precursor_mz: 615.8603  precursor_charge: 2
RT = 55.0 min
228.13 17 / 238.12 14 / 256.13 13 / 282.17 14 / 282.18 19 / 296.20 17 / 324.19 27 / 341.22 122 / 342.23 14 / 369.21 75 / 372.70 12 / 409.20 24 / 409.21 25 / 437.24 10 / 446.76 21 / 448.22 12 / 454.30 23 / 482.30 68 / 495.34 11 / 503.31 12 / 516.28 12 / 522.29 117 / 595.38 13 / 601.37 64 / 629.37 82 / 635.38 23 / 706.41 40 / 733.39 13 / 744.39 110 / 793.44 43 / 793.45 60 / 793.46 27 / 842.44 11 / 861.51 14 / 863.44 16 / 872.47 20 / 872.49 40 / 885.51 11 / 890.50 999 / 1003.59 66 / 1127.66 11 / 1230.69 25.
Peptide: NLIPSALLFDK
Confidence in the match: 0.99
PTMs: none
Matched intensity: 74%
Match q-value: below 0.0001
Neutral mass: 1229.706 Da
Residues the ladder does not order: N1-L2, F9-K11
Fragment annotation:
| m/z | ion |
|---|---|
| 228.13 | b2 |
| 324.19 | b3-NH3 |
| 341.22 | b3 |
| 369.21 | internal-IPSA |
| 409.20 | y3 |
| 437.24 | y8-NH3^2 |
| 482.30 | internal-PSALL |
| 522.29 | y4 |
| 629.37 | internal-PSALLF |
| 635.38 | y5 |
| 706.41 | y6 |
| 793.44 | y7 |
| 872.49 | y8-H2O |
| 890.50 | y8 |
| 1003.59 | y9 |

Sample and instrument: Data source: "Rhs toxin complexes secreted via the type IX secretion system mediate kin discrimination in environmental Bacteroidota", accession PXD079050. This one is from Chryseobacterium nematophagum. Sample conditions: material: culture supernatant (secreted proteins); time: overnight culture; extract: TCA precipitation. Enzyme used for proteolysis: trypsin. Instrument | timsTOF HT.